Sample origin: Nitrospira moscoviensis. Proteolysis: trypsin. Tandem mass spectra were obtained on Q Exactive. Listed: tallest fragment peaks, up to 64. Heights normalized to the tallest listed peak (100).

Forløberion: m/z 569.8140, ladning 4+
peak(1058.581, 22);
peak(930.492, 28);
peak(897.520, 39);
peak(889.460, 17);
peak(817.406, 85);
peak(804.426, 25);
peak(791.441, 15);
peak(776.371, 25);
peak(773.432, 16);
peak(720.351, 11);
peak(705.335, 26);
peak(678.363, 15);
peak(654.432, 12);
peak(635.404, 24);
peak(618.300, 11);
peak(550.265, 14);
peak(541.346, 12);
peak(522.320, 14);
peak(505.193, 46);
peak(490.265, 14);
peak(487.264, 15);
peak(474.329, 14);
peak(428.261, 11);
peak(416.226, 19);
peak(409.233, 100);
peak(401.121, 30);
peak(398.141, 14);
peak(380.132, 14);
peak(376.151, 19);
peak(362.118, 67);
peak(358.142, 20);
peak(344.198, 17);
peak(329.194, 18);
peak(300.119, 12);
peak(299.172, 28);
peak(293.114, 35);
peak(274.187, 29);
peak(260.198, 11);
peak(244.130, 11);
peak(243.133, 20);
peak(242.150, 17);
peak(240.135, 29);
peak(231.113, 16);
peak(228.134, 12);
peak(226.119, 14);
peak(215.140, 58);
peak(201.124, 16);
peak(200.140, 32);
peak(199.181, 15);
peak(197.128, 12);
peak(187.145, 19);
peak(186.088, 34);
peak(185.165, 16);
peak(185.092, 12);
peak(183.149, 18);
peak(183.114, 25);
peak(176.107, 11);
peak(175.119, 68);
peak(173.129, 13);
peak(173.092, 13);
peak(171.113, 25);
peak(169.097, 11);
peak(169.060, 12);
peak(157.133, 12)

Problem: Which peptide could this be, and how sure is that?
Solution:
  IGQVSALPSDLHKIPTESEVR (high)

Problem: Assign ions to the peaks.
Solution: 171.113 = b2, 175.119 = y1, 274.187 = y2, 299.172 = b3, 300.119 = internal-PSD, 490.265 = y4, 550.265 = internal-PSDLH, 678.363 = internal-PSDLHK, 720.351 = y6, 804.426 = y14^2, 817.406 = y7, 930.492 = y8, 1058.581 = y9

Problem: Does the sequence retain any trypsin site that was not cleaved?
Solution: 1 skipped, after K13.

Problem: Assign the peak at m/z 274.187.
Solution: Ion y2 is the peak at m/z 274.187: the last 2 residues (VR), charge 1+.

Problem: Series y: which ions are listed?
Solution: y1, y2, y4, y6, y7, y8, y9 and y14.